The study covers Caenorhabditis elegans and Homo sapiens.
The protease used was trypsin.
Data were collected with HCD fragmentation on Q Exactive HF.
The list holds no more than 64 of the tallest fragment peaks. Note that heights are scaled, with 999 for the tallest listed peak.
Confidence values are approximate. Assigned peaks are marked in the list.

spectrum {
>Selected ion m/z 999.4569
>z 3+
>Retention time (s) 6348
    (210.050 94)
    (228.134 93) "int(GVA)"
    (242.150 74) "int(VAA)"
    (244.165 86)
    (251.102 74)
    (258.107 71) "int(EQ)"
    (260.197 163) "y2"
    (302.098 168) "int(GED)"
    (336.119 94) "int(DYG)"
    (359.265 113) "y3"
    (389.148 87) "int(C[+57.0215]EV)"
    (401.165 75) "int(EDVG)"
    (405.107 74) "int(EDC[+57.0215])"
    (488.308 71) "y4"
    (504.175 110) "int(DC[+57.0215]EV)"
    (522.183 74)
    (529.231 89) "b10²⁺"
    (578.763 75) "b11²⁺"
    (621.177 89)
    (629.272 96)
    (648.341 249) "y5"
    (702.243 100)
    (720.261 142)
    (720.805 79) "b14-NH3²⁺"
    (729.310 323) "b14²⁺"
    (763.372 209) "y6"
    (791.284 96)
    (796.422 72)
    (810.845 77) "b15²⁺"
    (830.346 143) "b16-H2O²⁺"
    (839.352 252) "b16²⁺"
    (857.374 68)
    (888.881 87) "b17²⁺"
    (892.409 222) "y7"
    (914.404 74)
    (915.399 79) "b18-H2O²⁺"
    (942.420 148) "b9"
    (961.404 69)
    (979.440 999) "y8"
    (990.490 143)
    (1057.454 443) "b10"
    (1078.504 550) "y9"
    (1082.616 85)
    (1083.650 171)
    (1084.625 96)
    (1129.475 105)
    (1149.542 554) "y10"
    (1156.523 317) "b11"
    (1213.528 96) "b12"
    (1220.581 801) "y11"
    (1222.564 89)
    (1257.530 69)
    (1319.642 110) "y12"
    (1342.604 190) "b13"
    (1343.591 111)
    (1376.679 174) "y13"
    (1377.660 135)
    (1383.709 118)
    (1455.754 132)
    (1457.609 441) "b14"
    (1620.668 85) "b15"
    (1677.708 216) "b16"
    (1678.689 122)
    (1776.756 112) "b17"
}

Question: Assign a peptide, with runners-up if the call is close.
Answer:
1. AEQGAAREEDVGEDYGVAAVSEDC[+57.0215]EVLK (firm)

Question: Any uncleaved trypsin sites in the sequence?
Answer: 1, namely after R7.